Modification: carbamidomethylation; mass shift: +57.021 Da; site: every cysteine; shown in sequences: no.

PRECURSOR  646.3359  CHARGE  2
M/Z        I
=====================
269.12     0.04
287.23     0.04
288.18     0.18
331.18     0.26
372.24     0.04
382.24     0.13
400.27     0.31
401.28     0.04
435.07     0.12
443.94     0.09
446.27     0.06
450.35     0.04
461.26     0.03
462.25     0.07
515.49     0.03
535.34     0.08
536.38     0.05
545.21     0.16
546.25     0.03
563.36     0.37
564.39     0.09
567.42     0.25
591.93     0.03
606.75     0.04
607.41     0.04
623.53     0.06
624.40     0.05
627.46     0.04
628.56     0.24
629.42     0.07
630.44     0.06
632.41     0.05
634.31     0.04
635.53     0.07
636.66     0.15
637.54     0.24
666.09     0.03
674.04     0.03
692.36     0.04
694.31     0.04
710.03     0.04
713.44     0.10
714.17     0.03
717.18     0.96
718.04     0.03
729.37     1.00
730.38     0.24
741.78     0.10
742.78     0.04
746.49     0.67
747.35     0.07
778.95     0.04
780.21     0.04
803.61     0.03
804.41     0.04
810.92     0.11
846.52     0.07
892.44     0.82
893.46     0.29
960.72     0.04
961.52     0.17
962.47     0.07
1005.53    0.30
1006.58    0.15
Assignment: GTKIYPGEN(deam)VGR
Confidence: 99%
Mods: deamidation on N9
Elemental formula: C56H90N16O19
Bond coverage: 6 of 11
Source protein: Large ribosomal subunit protein bL27 (rpmA, P05657)
Residues: 50-61
Protein's organism: Bacillus subtilis
Neutral mass: 1290.657 Da
Residues whose order the peaks leave open: G1-T2, P6-E8, V10-R12
Labelled peaks: y7 = 729.37 | y8 = 892.44 | b5 = 563.36 | b4 = 400.27 | y9 = 1005.53 | y8 isotope = 893.46 | y3 = 331.18 | y10(2+) = 567.42 | prec-H2O(2+) = 637.54 | y7 isotope = 730.38 | b9 = 961.52 | b5-H2O = 545.21 | y9 isotope = 1006.58 | b4-H2O = 382.24 | b5 isotope = 564.39 | a5 = 535.34 | b9 isotope = 962.47 | b8 = 846.52 | y4 = 446.27 | b4 isotope = 401.28 | b3-H2O = 269.12 | b3 = 287.23 | a4 = 372.24

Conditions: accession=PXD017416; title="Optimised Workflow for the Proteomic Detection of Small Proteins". Sampled organism(s): Bacillus subtilis subsp. subtilis str. 168. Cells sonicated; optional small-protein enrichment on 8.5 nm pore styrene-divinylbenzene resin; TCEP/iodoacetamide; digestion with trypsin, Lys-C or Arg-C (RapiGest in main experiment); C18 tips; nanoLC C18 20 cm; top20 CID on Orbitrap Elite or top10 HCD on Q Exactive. Recorded for this sample: strain: 168 trp+; material: cells (intracellular proteins); extract: Arg-C digest; method: LTQ Orbitrap Elite, CID. Proteolysis was carried out with trypsin. The data were collected using CID fragmentation. Fragment m/z values are accurate only to about 0.5.